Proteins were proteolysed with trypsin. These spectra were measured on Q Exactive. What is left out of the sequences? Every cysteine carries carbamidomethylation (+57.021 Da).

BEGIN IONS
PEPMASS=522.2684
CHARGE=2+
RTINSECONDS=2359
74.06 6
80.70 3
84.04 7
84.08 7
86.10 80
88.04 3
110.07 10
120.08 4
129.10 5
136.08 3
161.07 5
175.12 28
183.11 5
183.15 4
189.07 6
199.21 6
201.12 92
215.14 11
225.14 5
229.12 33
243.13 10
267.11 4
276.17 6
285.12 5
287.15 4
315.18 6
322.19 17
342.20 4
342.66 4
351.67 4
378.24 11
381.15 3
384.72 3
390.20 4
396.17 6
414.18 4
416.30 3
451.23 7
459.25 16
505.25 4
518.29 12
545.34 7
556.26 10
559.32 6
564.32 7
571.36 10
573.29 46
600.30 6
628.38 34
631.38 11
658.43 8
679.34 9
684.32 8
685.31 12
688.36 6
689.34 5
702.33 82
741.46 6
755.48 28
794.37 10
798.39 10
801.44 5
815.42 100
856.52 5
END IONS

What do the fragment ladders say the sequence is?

The 2+ precursor at m/z 522.2684 corresponds to a neutral mass of 1042.522 Da.

y series, reading in from the C-terminus, initial value water plus a proton (19.018):
y1 175.12: +156.10 = R
y2 322.19: +147.07 = F
y3 459.25: +137.06 = H
y4 573.29: +114.04 = N
y5 702.33: +129.04 = E
y6 815.42: +113.09 = L/I
What remains between the final y ion and the whole peptide (MH+)? 228.11 = a gap that could be D + L/I, or E + V, or M + P

Reading from the N-terminal end, the b series starts at a proton (1.007):
b2 229.12: +228.11 = a gap that could be D + L/I, or E + V, or M + P
b3 342.20: +113.08 = L/I

From these steps alone: <gap 228.11>LENHFR. Each L may be isoleucine.

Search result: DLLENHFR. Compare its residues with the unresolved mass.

DL accounts for the 228.11 gap (calc. 228.111).
Peptide mass: 1042.520 Da (calculated).

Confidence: high, 99%
Ion assignments: 815.42 -> y(6); 201.12 -> a(2); 702.33 -> y(5); 86.10 -> Imm-L/I; 573.29 -> y(4); 229.12 -> b(2); 175.12 -> y(1); 322.19 -> y(2); 459.25 -> y(3); 685.31 -> y(5)-NH3; 215.14 -> internal-LE-CO; 556.26 -> y(4)-NH3; 243.13 -> internal-LE; 110.07 -> Imm-H; 798.39 -> y(6)-NH3; 684.32 -> y(5)-H2O; 84.04 -> Imm-E-H2O; 120.08 -> Imm-F; 351.67 -> y(5)^2; 287.15 -> y(4)^2; 342.20 -> b(3); 342.66 -> y(5)-H2O^2; 381.15 -> internal-ENH; 88.04 -> a(1)